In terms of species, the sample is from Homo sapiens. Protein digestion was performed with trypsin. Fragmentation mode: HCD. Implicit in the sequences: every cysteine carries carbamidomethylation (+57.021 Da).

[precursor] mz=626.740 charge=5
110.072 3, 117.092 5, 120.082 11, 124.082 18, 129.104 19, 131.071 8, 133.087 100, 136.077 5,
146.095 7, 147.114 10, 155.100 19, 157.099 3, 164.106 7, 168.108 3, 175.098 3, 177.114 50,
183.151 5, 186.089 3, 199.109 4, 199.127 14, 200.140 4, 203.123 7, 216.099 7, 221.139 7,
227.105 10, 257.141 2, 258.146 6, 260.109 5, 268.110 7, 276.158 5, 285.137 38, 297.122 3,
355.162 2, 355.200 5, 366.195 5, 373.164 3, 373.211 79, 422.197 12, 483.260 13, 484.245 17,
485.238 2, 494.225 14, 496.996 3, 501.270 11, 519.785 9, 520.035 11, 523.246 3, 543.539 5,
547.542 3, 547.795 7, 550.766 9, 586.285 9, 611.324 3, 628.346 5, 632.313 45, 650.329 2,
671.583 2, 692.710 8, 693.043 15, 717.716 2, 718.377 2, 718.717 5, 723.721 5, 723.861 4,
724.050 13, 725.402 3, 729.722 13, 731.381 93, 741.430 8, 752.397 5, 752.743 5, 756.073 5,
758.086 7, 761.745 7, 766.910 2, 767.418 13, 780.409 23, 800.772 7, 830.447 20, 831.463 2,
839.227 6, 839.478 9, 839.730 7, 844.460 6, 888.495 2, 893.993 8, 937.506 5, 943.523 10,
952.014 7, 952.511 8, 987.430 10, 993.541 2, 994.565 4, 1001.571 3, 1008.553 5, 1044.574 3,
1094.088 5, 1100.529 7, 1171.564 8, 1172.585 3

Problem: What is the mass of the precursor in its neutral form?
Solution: Using (m/z − 1.00728) × 5, the mass is 3128.664 Da.

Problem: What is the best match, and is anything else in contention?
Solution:
1. FHHTFSTEIAKFLKVSQGQLVVMQPEK - firm

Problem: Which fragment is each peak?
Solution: y6 at 731.381; y3 at 373.211; y5 at 632.313; b2 at 285.137; b13++ at 780.409; y7 at 830.447; y1-H2O at 129.104; y4-NH3 at 484.245; b8++ at 494.225; b20+++ at 767.418; y4-H2O at 483.260; b19+++ at 729.722; b3 at 422.197; y4 at 501.270; imm F at 120.082; b8 at 987.430; y1 at 147.114; int PE at 227.105; b10++ at 586.285; b9++ at 550.766; b10 at 1171.564; b15++ at 893.993; int SQ at 216.099; b9 at 1100.529; y2-H2O at 258.146; b14++ at 844.460; b19++ at 1094.088; y2 at 276.158; y6++ at 366.195; int MQ at 260.109; y3-H2O at 355.200; b16++ at 937.506; b12++ at 723.861; int PE-CO at 199.109; int AK at 200.140; int QG at 186.089; b4 at 523.246; imm H at 110.072; int QPE at 355.162; a2 at 257.141; b11++ at 650.329